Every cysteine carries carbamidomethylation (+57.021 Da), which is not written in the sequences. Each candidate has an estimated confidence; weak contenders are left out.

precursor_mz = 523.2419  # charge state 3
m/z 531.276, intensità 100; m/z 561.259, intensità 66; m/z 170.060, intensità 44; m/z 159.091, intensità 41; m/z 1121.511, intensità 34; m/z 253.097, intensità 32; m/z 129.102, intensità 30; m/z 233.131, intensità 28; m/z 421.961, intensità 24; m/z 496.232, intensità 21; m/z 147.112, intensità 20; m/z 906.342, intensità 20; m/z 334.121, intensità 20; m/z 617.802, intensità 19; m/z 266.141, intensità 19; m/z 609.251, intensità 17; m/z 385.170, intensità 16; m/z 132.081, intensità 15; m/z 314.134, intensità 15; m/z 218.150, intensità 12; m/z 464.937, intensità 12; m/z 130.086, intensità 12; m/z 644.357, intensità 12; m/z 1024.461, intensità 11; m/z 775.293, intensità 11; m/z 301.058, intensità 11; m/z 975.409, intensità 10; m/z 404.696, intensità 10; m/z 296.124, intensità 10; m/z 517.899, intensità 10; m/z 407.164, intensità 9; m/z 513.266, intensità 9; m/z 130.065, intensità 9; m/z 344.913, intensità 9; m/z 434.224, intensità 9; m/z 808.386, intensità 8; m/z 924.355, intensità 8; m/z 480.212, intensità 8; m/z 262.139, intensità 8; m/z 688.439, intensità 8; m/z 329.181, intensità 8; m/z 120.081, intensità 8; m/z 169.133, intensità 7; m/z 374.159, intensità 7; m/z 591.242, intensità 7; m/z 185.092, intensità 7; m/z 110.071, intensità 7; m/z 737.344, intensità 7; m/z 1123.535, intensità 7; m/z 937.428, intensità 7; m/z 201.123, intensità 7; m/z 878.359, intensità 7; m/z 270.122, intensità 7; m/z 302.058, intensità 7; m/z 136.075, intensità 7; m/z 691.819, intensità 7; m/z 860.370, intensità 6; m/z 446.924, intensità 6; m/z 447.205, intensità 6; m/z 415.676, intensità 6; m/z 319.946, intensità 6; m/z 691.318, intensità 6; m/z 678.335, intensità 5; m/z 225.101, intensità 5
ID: WM[Oxidation]IPSEAKESMDK [0.99]
Mods: oxidation on M2 | Molecular formula: C67H106N16O23S2 | Share of listed intensity explained: 43% | Bond coverage: 11 of 12 | Source protein: Isocitrate dehydrogenase [NAD] subunit alpha, mitochondrial (IDH3A, P50213) | Protein positions: 78-90 | Species: Homo sapiens
Ion assignments:
m/z 129.102: y1-18
m/z 130.086: y1-17
m/z 147.112: y1
m/z 159.091: imm W
m/z 262.139: y2
m/z 270.122: b2-64
m/z 296.124: y5-18(2+)
m/z 314.134: internal PSE
m/z 329.181: internal EAK
m/z 334.121: b2
m/z 385.170: internal PSEA
m/z 404.696: y7(2+)
m/z 447.205: b3
m/z 480.212: y4
m/z 513.266: internal PSEAK
m/z 561.259: y10(2+)
m/z 591.242: y5-18
m/z 609.251: y5
m/z 617.802: y11(2+)
m/z 691.318: y12(2+)
m/z 691.819: y12(2+) iso1
m/z 737.344: y6
m/z 808.386: y7
m/z 937.428: y8
m/z 1024.461: y9
m/z 1121.511: y10

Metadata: The material is from Homo sapiens. Digestion enzyme: trypsin. Fragmentation technique: HCD.